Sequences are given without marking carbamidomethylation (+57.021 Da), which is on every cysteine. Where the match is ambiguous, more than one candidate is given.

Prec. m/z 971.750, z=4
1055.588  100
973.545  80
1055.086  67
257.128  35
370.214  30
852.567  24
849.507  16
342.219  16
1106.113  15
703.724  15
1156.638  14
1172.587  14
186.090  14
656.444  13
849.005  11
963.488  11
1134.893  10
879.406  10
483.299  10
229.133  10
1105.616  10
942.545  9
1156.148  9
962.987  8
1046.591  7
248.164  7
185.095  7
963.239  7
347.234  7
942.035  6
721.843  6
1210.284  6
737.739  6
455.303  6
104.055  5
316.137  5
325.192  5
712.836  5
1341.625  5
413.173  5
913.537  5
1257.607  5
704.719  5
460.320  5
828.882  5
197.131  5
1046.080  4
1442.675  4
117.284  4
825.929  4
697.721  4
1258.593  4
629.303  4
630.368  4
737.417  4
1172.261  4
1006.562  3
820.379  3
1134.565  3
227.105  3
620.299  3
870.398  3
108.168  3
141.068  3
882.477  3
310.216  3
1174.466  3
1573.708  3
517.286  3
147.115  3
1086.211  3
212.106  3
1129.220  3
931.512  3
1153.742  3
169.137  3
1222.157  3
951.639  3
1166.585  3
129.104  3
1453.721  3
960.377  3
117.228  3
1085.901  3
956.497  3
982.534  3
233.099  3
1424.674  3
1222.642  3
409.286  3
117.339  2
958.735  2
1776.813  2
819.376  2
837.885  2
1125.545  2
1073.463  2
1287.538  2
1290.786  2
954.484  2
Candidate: GGAAIIFADHGN(deam)SETMTTPEGEPHTAHTTVPVPVIVTK
Posterior probability: 75%
Neutral mass: 3882.971 Da
Peak annotations: Imm-M = 104.055, y1-H2O = 129.104, y1 = 147.115, b3 = 186.090, a4 = 229.133, y2 = 248.164, b4 = 257.128, PVI internal = 310.216, a5 = 342.219, y3 = 347.234, b5 = 370.214, VPVI internal = 409.286, PEGE internal = 413.173, a6 = 455.303, y4 = 460.320, b6 = 483.299, b7 = 630.368, y6 = 656.444, y20 3+ = 703.724, b15-H2O 2+ = 712.836, b15 2+ = 721.843, b17-H2O 2+ = 828.882, b17 2+ = 837.885, y16 2+ = 849.005, y16 2+ iso1 = 849.507, y8 = 852.567, b18-H2O 2+ = 879.406, y18 2+ = 942.035, y18 2+ iso1 = 942.545, y9 = 951.639, y19 2+ = 1006.562, y20-H2O 2+ = 1046.080, y20-H2O 2+ iso1 = 1046.591, y20 2+ = 1055.086, y20 2+ iso1 = 1055.588, y21 2+ = 1105.616, y21 2+ iso1 = 1106.113, b12 = 1125.545, y32 3+ = 1134.565, y32 3+ iso1 = 1134.893, y11 = 1153.742, y33 3+ = 1172.261, y33 3+ iso1 = 1172.587, y12 = 1290.786, b14 = 1341.625, b15-H2O = 1424.674, b15 = 1442.675, b16 = 1573.708

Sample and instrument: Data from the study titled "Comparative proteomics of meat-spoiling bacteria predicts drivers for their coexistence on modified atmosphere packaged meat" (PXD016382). Conditions of this sample: material: bacterial cells; medium: meat simulation medium; time: exponential growth phase. Enzymatic digestion was performed using trypsin. Spectra from Q Exactive HF-X, fragmentation method HCD.